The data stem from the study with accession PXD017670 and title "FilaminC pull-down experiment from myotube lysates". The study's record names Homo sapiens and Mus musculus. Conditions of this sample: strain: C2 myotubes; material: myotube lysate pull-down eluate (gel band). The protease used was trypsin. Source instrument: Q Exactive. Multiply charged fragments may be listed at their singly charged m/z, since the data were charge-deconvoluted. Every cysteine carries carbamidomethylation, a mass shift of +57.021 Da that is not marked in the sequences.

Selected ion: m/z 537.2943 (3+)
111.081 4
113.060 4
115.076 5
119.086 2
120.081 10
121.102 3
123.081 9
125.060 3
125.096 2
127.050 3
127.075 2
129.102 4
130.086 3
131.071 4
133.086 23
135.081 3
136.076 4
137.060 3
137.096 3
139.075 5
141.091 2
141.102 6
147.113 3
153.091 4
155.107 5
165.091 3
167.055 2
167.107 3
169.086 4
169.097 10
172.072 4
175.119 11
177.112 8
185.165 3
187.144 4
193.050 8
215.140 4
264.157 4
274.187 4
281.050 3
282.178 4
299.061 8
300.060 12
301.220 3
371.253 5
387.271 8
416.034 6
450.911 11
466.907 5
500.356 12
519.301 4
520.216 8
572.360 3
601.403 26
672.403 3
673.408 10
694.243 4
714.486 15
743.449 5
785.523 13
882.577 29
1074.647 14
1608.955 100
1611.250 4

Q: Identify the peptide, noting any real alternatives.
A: GNENANGAPAITLLVR 0.99

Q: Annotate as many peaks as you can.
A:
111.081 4 ?
113.060 4 ?
115.076 5 ?
119.086 2 ?
120.081 10 ?
121.102 3 ?
123.081 9 ?
125.060 3 ?
125.096 2 ?
127.050 3 ?
127.075 2 ?
129.102 4 ?
130.086 3 ?
131.071 4 ?
133.086 23 ?
135.081 3 ?
136.076 4 ?
137.060 3 ?
137.096 3 ?
139.075 5 ?
141.091 2 ?
141.102 6 ?
147.113 3 ?
153.091 4 ?
155.107 5 ?
165.091 3 ?
167.055 2 ?
167.107 3 ?
169.086 4 ?
169.097 10 ?
172.072 4 b2
175.119 11 y1
177.112 8 ?
185.165 3 ?
187.144 4 ?
193.050 8 ?
215.140 4 ?
264.157 4 ?
274.187 4 y2
281.050 3 ?
282.178 4 ?
299.061 8 ?
300.060 12 ?
301.220 3 ?
371.253 5 ?
387.271 8 y3
416.034 6 ?
450.911 11 ?
466.907 5 ?
500.356 12 y4
519.301 4 ?
520.216 8 ?
572.360 3 ?
601.403 26 y5
672.403 3 ?
673.408 10 ?
694.243 4 ?
714.486 15 y6
743.449 5 ?
785.523 13 y7
882.577 29 y8
1074.647 14 ?
1608.955 100 ?
1611.250 4 ?

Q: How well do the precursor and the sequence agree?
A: Calculated m/z 537.2934 implies an error of +1.7 ppm.

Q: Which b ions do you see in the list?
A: b2.